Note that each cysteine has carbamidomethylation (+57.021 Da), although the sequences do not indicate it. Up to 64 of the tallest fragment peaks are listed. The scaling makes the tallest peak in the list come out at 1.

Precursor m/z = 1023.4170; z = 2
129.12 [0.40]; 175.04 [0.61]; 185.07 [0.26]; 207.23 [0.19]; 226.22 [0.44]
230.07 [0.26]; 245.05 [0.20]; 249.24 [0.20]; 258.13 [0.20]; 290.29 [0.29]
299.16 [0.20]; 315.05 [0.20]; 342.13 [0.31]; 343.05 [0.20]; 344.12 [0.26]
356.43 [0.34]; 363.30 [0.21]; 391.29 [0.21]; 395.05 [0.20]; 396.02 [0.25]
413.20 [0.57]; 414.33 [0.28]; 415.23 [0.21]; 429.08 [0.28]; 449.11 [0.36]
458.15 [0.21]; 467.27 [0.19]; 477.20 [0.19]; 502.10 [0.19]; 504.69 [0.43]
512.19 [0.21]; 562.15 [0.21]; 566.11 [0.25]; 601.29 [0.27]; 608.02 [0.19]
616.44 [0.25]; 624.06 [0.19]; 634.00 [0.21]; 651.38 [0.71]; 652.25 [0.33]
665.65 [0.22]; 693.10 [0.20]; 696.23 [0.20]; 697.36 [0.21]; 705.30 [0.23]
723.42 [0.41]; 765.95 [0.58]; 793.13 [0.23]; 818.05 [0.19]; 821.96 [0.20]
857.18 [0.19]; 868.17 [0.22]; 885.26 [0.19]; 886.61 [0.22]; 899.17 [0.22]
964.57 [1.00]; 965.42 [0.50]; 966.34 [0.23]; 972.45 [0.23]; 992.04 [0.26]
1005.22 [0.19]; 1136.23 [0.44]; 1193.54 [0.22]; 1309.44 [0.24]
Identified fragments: 175.04 = y1 +R | 290.29 = y2 +D | 391.29 = y3 +T | 651.38 = y5 +FL | 964.57 = y8 +PTD | 230.07 = b2 +DN | 344.12 = b3 +N | 413.20 = b4-H3PO4 | 512.19 = b5-H3PO4 | 652.25 = y5 13C | 965.42 = y8 13C
Candidate: DNNS[Phospho]VEDNNPTDFLTDR
Confidence: 98%
Modified residues: phosphorylation on S4 | Error: +9.0 ppm | Matched intensity: 27% | Bonds covered: 7 of 16 | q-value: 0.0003 | Protein: Uncharacterized protein YBL086C (YBL086C, P38177)

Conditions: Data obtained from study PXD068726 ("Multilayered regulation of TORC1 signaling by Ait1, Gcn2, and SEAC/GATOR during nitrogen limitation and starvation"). The sample was sourced from Saccharomyces cerevisiae. Enzyme used for proteolysis: trypsin. Which instrument? Orbitrap Fusion Lumos. Low-resolution MS/MS; allow 0.5 m/z on fragment masses.